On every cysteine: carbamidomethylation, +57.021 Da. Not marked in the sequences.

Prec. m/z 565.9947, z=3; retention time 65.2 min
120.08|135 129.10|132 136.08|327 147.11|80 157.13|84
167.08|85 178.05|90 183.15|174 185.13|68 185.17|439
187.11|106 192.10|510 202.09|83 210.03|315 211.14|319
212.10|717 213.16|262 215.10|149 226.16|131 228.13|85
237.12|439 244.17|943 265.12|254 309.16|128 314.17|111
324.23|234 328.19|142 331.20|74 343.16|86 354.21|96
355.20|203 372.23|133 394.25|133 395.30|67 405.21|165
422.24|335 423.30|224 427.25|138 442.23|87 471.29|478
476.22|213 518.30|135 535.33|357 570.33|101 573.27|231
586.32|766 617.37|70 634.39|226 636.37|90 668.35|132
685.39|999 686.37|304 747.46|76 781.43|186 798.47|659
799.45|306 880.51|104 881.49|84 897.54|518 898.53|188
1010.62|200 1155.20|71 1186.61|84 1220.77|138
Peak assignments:
* 147.11 = y1
* 244.17 = y2
* 372.23 = y3
* 471.29 = y4
* 586.32 = y5
* 685.39 = y6
* 798.47 = y7
* 897.54 = y8
* 1010.62 = y9
* 1220.77 = y11
* 265.12 = b2
* 476.22 = b4
* 573.27 = b5
* 129.10 = y1-H2O
* 226.16 = y2-H2O
* 354.21 = y3-H2O
* 355.20 = y3-NH3
* 781.43 = b7-H2O
* 881.49 = b8-NH3
* 237.12 = a2
* 183.15 = PL-CO internal
* 185.17 = LV-CO internal
* 187.11 = VD-CO internal
* 211.14 = PL internal
* 212.10 = PN internal
* 213.16 = LV internal
* 215.10 = VD internal
* 228.13 = VQ internal
* 309.16 = PNP internal
* 314.17 = VDV internal
* 324.23 = PLL internal
* 328.19 = IVD internal
* 343.16 = DVQ internal
* 422.24 = PNPL internal
* 423.30 = PLLV internal
* 427.25 = VIVD internal
* 442.23 = VDVQ internal
* 535.33 = PNPLL internal
* 136.08 = imm(Y)
Plausible peptides: {"YTPNPLLVIVDVQPK": "99%"}
Molecular formula: C80H130N18O22; Error: +0.9 ppm; Matched intensity: 75%; Bond coverage: 12 of 14; Protein match: MPN domain-containing protein (FUG_LOCUS296858, A0A2H3H4D1); Protein's organism: Gibberella zeae; Neutral mass: 1694.962 Da

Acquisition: Sample organism: Fusarium graminearum. Experimental condition: extract: stress granule-enriched fraction. The proteins had been digested by trypsin. Spectra were acquired on Q Exactive.